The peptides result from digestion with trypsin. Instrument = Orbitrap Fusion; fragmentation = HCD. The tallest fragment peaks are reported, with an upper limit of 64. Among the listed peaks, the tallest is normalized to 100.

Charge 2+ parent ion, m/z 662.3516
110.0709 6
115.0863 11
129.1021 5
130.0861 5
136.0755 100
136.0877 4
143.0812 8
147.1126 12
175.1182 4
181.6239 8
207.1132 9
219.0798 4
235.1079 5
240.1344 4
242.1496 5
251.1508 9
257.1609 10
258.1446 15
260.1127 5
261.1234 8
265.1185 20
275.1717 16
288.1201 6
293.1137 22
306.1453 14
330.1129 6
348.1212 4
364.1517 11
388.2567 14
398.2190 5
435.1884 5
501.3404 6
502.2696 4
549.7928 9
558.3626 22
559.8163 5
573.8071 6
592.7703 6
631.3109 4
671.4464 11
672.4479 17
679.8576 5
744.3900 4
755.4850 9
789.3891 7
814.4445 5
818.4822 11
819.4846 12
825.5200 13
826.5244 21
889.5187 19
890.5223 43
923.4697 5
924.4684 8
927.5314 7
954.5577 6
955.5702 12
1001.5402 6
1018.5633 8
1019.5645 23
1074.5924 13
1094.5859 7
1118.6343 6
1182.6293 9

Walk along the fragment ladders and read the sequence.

The precursor appears at m/z 662.3516 with charge 2+; its neutral mass is 1322.689 Da.

y ladder, starting at 19.018 for water plus a proton, read from the C-terminus:
y1 147.1126: +128.0948 = K
y2 275.1717: +128.0591 = Q
y3 388.2567: +113.0850 = L/I
y4 501.3404: +113.0837 = L/I
y5 558.3626: +57.0222 = G
y6 671.4464: +113.0838 = L/I
y7 818.4822: +147.0358 = M(+15.99)
y8 889.5187: +71.0365 = A
y9 1018.5633: +129.0446 = E
Between the last y ion and the whole peptide (MH+): 305.13 = a gap (residues unknown)

From a start of one proton (1.007), the b ions read from the N-terminal end:
b2 143.0812: +142.0739 = maybe A + A
b3 306.1453: +163.0641 = Y
b4 435.1884: +129.0431 = E

The steps fix [142.0739 Da]YEAM[+15.9949]LGLLQK, where a mass stands for residues that they leave open. L is written for L/I.

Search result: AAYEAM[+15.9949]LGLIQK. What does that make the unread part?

AA accounts for the 142.0739 gap (calc. 142.074).
The peptide's calculated mass is 1322.690 Da.

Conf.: 99%
Fragment ions: 115.0863 = a2, 129.1021 = y1-H2O, 130.0861 = y1-NH3, 136.0755 = imm Y, 143.0812 = b2, 147.1126 = y1, 207.1132 = int. AY-CO, 219.0798 = int. AM[+15.9949], 235.1079 = int. AY, 242.1496 = int. IQ, 257.1609 = y2-H2O, 258.1446 = y2-NH3, 265.1185 = int. YE-CO, 275.1717 = y2, 293.1137 = int. YE, 306.1453 = b3, 330.1129 = int. EAM[+15.9949]-H2O, 348.1212 = int. EAM[+15.9949], 364.1517 = int. AYE, 388.2567 = y3, 435.1884 = b4, 501.3404 = y4, 558.3626 = y5, 671.4464 = y6, 818.4822 = y7, 825.5200 = y8-CH4SO, 889.5187 = y8, 954.5577 = y9-CH4SO, 1001.5402 = y9-NH3, 1018.5633 = y9